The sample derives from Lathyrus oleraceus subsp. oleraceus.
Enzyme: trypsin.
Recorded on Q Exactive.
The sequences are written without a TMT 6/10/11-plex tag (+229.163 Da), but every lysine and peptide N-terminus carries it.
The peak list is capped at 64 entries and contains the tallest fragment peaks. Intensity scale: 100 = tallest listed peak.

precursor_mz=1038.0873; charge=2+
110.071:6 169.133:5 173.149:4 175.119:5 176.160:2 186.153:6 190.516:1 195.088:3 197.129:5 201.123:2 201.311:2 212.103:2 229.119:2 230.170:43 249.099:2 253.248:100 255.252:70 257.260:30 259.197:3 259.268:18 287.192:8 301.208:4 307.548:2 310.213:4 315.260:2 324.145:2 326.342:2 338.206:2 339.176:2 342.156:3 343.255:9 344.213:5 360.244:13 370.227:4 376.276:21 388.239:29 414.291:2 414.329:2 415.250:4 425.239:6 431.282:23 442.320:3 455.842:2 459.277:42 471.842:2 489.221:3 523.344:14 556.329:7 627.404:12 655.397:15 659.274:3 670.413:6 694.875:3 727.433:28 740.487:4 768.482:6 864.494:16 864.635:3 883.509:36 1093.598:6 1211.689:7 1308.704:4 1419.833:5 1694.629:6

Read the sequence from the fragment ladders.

Precursor at m/z 1038.0873 and 2+, hence neutral mass 2074.160 Da.

y fragments, read from the C-terminus, starting with one water and one proton (19.018):
y1 376.276: +357.258 = K(+229.16)
y2 523.344: +147.068 = F
y3 670.413: +147.069 = F
y4 727.433: +57.020 = G
y5 864.494: +137.061 = H
y7 1093.598: +229.104 = a gap that fits Q + T (order open)
Gap from the last y ion to MH+: 981.57 = a stretch that the mass alone does not identify

b-ion ladder, read starting at the N-terminus, from a single proton (1.007):
b1 287.192: +286.185 = G with the terminal +229.16
b2 388.239: +101.047 = T
b3 459.277: +71.038 = A
b4 556.329: +97.052 = P
b5 655.397: +99.068 = V
b6 768.482: +113.085 = L/I
b7 883.509: +115.027 = D
b(n) 1211.689: +328.180 = a stretch that the mass alone does not identify

Given the precursor mass, the b ion at 883.509 and the y ion at 1093.598 break bonds that are 99.07 apart: V

These singly charged ions give only part of the sequence: GTAPVLDV(229.104 Da)HGFFK. Read L as L or I.

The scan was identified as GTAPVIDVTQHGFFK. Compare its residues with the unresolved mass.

TQ weighs 229.106, for the gap of 229.104.
Peptide mass: 2074.162 Da (calculated).

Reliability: 99%
What each peak is:
376.276	y1+
523.344	y2+
670.413	y3+
727.433	y4+
864.494	y5+
1093.598	y7+
287.192	b1+
388.239	b2+
459.277	b3+
556.329	b4+
655.397	b5+
768.482	b6+
883.509	b7+
1211.689	b10+
370.227	b2-H2O+
694.875	b12-NH3++
259.197	a1+
360.244	a2+
431.282	a3+
627.404	a5+
740.487	a6+
169.133	internal PV-CO
195.088	internal HG
197.129	internal PV
201.123	internal VT
229.119	internal ID
310.213	internal PVI
342.156	internal HGF
425.239	internal PVID
489.221	internal HGFF
110.071	imm H
230.170	intact tag